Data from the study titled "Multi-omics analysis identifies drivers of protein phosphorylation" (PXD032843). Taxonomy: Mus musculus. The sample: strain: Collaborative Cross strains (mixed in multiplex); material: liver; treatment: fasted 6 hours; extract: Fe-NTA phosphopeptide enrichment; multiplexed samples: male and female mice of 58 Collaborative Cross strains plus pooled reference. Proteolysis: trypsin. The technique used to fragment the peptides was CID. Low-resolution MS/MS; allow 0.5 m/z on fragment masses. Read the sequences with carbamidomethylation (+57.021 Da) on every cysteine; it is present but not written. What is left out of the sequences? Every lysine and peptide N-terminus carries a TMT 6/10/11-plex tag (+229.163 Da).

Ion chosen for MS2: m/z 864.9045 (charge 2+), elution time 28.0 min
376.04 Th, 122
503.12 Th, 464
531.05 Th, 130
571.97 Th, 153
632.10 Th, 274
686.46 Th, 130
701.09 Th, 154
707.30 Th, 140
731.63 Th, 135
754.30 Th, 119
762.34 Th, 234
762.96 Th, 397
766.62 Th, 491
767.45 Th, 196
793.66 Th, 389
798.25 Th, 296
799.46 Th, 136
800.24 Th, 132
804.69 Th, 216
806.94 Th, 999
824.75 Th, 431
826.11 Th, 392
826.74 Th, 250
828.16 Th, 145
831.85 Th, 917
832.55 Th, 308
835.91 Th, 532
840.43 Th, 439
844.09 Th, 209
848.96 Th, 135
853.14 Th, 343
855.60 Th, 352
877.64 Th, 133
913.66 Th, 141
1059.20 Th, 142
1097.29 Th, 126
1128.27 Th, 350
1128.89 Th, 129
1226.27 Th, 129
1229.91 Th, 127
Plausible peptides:
- SADS(ph)ENALTVQER [0.98]
Formula: C64[13C]4H115N19[15N]O30P
Calculated mass: 1727.7930 Da
Precursor mass error: +0.8 ppm
Source protein: Mitogen-activated protein kinase kinase kinase 3 (Map3k3, Q61084)
Species: Mus musculus
Identified fragments: 503.12 = b3; 531.05 = y4; 571.97 = b4-H3PO4; 632.10 = y5; 701.09 = b5-H3PO4; 798.25 = y7-H2O; 855.60 = precursor-H2O++; 1059.20 = y9; 1097.29 = b8; 1128.27 = y10-H3PO4; 1226.27 = y10